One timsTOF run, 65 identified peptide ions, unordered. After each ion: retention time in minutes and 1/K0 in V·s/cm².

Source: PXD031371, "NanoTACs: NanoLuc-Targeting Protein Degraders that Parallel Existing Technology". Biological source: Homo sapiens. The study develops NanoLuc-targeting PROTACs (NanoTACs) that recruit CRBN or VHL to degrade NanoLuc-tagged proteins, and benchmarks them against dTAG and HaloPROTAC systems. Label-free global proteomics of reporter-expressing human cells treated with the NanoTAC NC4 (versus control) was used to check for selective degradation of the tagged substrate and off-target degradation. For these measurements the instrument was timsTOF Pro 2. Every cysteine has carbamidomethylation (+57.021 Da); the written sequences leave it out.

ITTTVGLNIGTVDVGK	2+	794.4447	84.5	1.026
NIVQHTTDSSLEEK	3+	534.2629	40.8	0.778
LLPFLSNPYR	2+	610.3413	91.8	0.928
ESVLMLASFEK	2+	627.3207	90.4	0.908
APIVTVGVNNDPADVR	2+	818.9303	69.0	1.066
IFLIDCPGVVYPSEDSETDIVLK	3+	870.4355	105.7	0.975
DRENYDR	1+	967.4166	11.2	1.345
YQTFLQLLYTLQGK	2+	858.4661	112.8	1.093
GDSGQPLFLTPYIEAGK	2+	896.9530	95.5	1.074
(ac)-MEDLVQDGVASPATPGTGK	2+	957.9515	92.8	1.148
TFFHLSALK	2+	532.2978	70.7	0.844
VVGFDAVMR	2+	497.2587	69.9	0.822
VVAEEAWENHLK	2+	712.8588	56.0	1.001
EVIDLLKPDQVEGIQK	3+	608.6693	84.0	0.852
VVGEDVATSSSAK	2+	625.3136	38.2	0.905
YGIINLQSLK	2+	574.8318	84.6	0.891
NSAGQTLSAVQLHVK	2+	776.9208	57.3	1.077
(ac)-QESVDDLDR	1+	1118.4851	60.0	1.486
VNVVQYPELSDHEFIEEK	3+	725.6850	84.2	0.908
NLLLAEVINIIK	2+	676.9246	113.7	0.996
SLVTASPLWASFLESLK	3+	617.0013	115.3	0.906
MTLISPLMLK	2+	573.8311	95.4	0.901
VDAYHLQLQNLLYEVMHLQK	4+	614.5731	110.5	0.897
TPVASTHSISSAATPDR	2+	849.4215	42.0	1.061
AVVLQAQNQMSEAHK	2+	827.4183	43.7	1.075
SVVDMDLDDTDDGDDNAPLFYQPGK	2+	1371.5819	98.7	1.310
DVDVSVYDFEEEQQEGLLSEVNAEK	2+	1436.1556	105.0	1.347
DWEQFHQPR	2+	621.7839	50.9	0.899
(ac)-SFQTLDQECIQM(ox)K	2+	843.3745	82.2	1.052
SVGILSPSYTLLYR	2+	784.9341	96.3	1.027
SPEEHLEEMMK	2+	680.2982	59.6	0.964
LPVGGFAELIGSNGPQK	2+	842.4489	93.0	1.076
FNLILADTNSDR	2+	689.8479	80.0	0.949
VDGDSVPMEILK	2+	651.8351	79.8	0.925
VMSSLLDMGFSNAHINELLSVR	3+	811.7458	107.6	1.056
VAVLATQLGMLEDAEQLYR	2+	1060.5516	108.0	1.203
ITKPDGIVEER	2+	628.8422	41.9	0.914
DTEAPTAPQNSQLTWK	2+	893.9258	66.0	1.055
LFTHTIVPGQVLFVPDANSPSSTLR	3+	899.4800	97.5	0.980
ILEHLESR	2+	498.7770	39.5	0.838
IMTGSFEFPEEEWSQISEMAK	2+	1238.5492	108.9	1.355
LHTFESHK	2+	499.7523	11.3	0.803
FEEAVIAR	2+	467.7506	49.4	0.811
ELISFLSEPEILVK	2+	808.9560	107.0	1.096
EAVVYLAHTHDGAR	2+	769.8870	39.6	1.034
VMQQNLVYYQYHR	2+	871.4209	59.7	1.091
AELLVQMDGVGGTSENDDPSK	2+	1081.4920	79.8	1.180
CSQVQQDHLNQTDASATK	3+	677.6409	35.1	0.843
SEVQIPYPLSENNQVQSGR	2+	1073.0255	81.1	1.188
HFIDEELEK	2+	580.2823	50.8	0.883
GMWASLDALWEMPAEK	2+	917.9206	110.6	1.100
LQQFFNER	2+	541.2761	56.2	0.861
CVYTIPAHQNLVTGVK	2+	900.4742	67.1	1.152
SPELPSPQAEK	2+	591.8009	45.8	0.867
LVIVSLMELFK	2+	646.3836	114.5	0.931
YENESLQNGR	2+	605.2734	33.6	0.874
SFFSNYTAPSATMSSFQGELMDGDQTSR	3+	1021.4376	102.8	1.010
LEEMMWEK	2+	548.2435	51.8	0.870
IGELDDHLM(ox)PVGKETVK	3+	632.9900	88.9	0.840
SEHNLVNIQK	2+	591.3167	37.5	0.895
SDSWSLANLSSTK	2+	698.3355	76.7	0.964
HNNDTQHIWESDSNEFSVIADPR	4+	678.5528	81.7	0.933
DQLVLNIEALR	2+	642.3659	94.7	0.942
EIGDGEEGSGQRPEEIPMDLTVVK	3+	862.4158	85.6	0.925
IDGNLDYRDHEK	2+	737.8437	37.4	0.972